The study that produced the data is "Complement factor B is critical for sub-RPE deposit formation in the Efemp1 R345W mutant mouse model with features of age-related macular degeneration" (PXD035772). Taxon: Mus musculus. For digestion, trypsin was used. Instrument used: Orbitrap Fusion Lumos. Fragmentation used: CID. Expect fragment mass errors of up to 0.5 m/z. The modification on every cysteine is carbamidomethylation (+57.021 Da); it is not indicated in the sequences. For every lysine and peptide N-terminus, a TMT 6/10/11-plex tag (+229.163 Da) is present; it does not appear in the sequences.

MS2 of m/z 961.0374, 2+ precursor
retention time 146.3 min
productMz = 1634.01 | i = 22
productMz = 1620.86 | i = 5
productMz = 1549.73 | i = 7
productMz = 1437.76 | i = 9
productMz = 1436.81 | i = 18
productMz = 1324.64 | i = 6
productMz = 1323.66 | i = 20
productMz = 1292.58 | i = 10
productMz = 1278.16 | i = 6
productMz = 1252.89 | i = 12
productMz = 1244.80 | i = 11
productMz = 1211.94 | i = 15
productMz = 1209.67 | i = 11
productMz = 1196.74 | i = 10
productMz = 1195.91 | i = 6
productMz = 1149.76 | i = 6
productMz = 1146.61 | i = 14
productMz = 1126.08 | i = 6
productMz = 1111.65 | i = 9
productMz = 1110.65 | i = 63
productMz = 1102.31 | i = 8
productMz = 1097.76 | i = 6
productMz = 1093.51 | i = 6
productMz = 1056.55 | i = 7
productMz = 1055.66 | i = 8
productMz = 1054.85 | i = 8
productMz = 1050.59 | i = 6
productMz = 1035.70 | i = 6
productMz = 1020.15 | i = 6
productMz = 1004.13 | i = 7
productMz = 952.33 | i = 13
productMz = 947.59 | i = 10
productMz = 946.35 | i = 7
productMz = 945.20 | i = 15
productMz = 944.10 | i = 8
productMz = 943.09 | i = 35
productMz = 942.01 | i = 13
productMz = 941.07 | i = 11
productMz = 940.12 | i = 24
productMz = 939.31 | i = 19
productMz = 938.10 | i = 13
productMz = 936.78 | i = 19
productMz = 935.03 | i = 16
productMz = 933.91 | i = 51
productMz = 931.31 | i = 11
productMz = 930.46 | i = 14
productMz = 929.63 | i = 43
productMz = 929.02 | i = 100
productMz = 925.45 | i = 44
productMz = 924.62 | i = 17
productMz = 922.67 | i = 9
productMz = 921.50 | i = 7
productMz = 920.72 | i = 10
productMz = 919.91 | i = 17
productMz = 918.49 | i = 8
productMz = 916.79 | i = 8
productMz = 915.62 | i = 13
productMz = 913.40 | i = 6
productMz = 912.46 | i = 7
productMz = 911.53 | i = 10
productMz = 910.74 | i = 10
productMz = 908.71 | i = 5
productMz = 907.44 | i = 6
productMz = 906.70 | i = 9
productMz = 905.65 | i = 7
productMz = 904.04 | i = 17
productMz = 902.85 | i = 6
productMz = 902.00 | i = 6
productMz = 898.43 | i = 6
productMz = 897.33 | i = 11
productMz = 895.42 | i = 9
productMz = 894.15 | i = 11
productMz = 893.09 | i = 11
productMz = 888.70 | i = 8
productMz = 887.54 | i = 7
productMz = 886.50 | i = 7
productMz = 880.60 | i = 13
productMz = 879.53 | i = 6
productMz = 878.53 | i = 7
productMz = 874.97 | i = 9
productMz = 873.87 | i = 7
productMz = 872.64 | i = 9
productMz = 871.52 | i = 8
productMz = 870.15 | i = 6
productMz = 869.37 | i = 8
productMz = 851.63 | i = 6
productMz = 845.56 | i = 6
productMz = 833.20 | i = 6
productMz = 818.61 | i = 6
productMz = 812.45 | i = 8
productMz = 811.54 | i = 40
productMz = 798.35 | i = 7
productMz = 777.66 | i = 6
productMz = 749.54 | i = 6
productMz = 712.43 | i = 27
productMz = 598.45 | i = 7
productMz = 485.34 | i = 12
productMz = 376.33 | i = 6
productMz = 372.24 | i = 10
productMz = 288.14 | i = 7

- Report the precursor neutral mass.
  Evaluating 2 × (m/z − 1.00728) gives 1920.060 Da.

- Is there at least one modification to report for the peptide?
  The answer is no.

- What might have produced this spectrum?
  AAILNVPAAQNPEDLR [99%]

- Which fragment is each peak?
  y2 at 288.14; b2 at 372.24; b3 at 485.34; b4 at 598.45; b5 at 712.43; b6 at 811.54; b6 13C at 812.45; y7 at 871.52; a7 at 880.60; b7 at 908.71; y8-NH3 at 925.45; precursor-H2O++ at 952.33; b9 at 1050.59; y10-NH3 at 1093.51; y10 at 1110.65; y10 13C at 1111.65; y11 at 1209.67; y12 at 1323.66; y12 13C at 1324.64; y13 at 1436.81; y13 13C at 1437.76; y15 at 1620.86; b14 at 1634.01

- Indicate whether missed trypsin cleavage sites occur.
  None.

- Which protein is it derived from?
  GATOR1 complex protein NPRL3 (Nprl3, Q8VIJ8), residues 496 to 511.